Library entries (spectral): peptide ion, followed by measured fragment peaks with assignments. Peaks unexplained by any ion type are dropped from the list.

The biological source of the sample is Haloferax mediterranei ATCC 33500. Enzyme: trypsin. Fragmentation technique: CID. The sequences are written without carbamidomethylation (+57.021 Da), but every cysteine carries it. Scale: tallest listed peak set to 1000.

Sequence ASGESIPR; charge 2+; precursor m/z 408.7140
84.045 : 356 imm(E-H2O)
131.082 : 521 a2
145.060 : 94 SG internal
159.074 : 854 b2
175.120 : 338 y1
198.085 : 352 b3-H2O
272.169 : 196 y2
327.135 : 242 b4-H2O
329.681 : 175 y6^2
345.141 : 217 b4
364.183 : 115 y7-H2O^2
373.197 : 1000 y7^2
385.257 : 703 y3
399.706 : 295 p-H2O^2
472.285 : 802 y4
545.257 : 111 b6
583.325 : 42 y5-H2O
601.340 : 93 y5
658.343 : 872 y6
727.374 : 111 y7-H2O
745.375 : 230 y7
Estimated confidence: 99%

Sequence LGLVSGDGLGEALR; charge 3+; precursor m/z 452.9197
86.096 : 1000 imm(L/I)
143.118 : 73 a2
173.055 : 55 GD internal
187.069 : 49 GE internal
258.108 : 39 GEA internal
260.087 : 21 SGD internal
270.180 : 77 GLV internal
284.193 : 97 b3
300.189 : 26 LVS internal
317.107 : 39 SGDG internal
329.698 : 83 y6^2
359.240 : 90 y3
383.260 : 154 b4
444.232 : 29 y9^2
471.263 : 22 y4-NH3
488.282 : 113 y4
545.301 : 625 y5
642.342 : 30 b7
658.386 : 21 y6
681.355 : 49 b8-H2O
699.359 : 130 b8
715.410 : 35 y7
869.465 : 34 b10
Estimated confidence: 99%